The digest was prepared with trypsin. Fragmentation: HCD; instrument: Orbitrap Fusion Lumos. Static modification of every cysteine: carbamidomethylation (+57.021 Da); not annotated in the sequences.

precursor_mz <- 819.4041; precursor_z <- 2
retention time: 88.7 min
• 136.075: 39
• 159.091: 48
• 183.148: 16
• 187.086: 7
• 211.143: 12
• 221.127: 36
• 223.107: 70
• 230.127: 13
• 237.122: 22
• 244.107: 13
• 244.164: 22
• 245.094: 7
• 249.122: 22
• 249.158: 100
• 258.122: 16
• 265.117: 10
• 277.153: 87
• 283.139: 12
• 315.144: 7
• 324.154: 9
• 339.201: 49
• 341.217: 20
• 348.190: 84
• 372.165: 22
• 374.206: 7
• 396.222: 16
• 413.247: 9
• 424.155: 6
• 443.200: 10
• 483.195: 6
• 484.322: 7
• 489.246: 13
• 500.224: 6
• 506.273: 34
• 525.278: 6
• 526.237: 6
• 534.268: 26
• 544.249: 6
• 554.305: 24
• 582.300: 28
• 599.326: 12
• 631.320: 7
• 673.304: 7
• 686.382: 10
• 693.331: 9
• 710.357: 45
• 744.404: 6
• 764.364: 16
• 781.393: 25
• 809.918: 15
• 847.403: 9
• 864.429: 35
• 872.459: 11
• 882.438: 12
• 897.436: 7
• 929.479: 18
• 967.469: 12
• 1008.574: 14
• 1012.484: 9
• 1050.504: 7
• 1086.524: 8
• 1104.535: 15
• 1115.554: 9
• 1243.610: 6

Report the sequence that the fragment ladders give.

Precursor m/z 819.4041, charge 2+, neutral mass 1636.794 Da.

y fragments, read from the C-terminus, starting with one water and one proton (19.018):
y2 223.107: +204.089 = maybe F + G; order not shown
y3 324.154: +101.047 = T
y(n) 1104.535: +780.381 = residues left unassigned
Going from the last y ion to the whole peptide (MH+): 533.27 = residues left unassigned

b series, reading in from the N-terminus, initial value a proton (1.007):
b2 277.153: +276.146 = maybe L/I + Y; order not shown
b3 348.190: +71.037 = A
b4 534.268: +186.078 = W
b5 631.320: +97.052 = P
b6 744.404: +113.084 = L/I
b7 872.459: +128.055 = Q
b8 929.479: +57.020 = G
b9 1115.554: +186.075 = W
b10 1243.610: +128.056 = Q

The complement of y 324.154 lies 71.04 from b 1243.610: A

What the steps support is [276.146]AWPLQGWQAT[204.089]; they leave the rest open. L stands for leucine or isoleucine, which have the same mass.

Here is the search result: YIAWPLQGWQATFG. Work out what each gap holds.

The gap of 276.146 is YI, calculated 276.147.
The gap of 204.089 is FG, calculated 204.090.
The peptide's calculated mass is 1636.804 Da.

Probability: 99%
Fragment assignments: Imm-Y (136.075) | Imm-W (159.091) | internal PL-CO (183.148) | internal PL (211.143) | internal TF-CO (221.127) | y2 (223.107) | internal AW-CO (230.127) | internal GW (244.107) | internal TF (249.122) | a2 (249.158) | internal AW (258.122) | b2 (277.153) | internal WQ (315.144) | y3 (324.154) | internal PLQ (339.201) | b3 (348.190) | internal QGW (372.165) | internal PLQG (396.222) | internal GWQA (443.200) | internal QGWQ (500.224) | a4 (506.273) | internal WPLQ (525.278) | b4 (534.268) | internal PLQGW (582.300) | b5 (631.320) | internal PLQGWQ (710.357) | b6 (744.404) | b7 (872.459) | b8 (929.479) | y10-H2O (1086.524) | y10 (1104.535) | b9 (1115.554) | b10 (1243.610)